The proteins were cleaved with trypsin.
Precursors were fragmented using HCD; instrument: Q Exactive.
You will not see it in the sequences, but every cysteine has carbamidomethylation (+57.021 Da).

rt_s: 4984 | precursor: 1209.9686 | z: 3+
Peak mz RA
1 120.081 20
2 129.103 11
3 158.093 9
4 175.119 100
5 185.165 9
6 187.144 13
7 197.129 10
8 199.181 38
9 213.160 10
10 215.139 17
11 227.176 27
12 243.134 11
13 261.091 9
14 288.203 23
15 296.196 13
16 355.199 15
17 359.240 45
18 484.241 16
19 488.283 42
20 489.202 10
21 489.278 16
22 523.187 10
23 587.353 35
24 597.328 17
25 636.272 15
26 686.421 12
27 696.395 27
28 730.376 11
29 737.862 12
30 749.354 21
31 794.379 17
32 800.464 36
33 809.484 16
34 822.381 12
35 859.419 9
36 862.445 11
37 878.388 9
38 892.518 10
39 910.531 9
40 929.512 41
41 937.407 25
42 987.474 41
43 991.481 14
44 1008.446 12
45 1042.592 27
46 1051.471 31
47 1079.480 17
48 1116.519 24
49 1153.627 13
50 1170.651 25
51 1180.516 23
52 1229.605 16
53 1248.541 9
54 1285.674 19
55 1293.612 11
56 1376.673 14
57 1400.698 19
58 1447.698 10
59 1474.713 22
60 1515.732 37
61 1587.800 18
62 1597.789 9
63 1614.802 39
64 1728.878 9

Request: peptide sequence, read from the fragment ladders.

With a charge of 3+, the precursor at m/z 1209.9686 amounts to 3626.884 Da as a neutral molecule.

Series: y; read from: C-terminus; start: water plus a proton (19.018):
y1 175.119: +156.101 = R
y2 288.203: +113.084 = L/I
y3 359.240: +71.037 = A
y4 488.283: +129.043 = E
y5 587.353: +99.070 = V
y6 686.421: +99.068 = V
y7 800.464: +114.043 = N
y8 929.512: +129.048 = E
y9 1042.592: +113.080 = L/I
y10 1170.651: +128.059 = Q
y11 1285.674: +115.023 = D
y12 1400.698: +115.024 = D
y13 1515.732: +115.034 = D
y14 1614.802: +99.070 = V
The whole peptide (MH+) lies 2013.09 above the last y ion, matching an unassigned stretch

We read the b series from the N-terminus, starting from a proton (1.007):
b2 227.176: +226.169 = tentatively L/I + L/I
b? 749.354: +522.178 = an unassigned stretch
b? 862.445: +113.091 = L/I
b? 991.481: +129.036 = E
b? 1474.713: +483.232 = an unassigned stretch
b? 1587.800: +113.087 = L/I

Given the precursor mass, the b ion at 1587.800 and the y ion at 1614.802 break bonds that are 426.30 apart: an unassigned stretch

What the steps support is <gap 226.169><gap 522.178>LE<gap 483.232>L<gap 426.30>VDDDQLENVVEALR; they leave the rest open. I and L are not distinguished.

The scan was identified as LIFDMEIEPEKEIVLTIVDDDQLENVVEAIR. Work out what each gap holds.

Gap 226.169 -> LI (226.168)
Gap 522.178 -> FDME (522.178)
Gap 483.232 -> PEKE (483.233)
Gap 426.30 -> VLTI (426.284)
The whole peptide comes to 3626.864 Da, against 3626.884 measured.

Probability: 99%
Annotated peaks: 120.081 is imm F | 158.093 is y1-NH3 | 175.119 is y1 | 185.165 is internal IV-CO | 187.144 is internal LT-CO | 197.129 is internal LT-H2O | 199.181 is a2 | 213.160 is internal IV | 215.139 is internal LT | 227.176 is b2 | 243.134 is internal EI | 261.091 is internal ME | 288.203 is y2 | 355.199 is internal PEK | 359.240 is y3 | 484.241 is internal EPEK | 488.283 is y4 | 489.202 is internal DMEI | 523.187 is internal FDME | 587.353 is y5 | 597.328 is internal PEKEI | 686.421 is y6 | 696.395 is internal PEKEIV | 737.862 is b12++ | 749.354 is b6 | 800.464 is y7 | 862.445 is b7 | 929.512 is y8 | 991.481 is b8 | 1042.592 is y9 | 1153.627 is y10-NH3 | 1170.651 is y10 | 1285.674 is y11 | 1400.698 is y12 | 1474.713 is b12 | 1515.732 is y13 | 1587.800 is b13 | 1614.802 is y14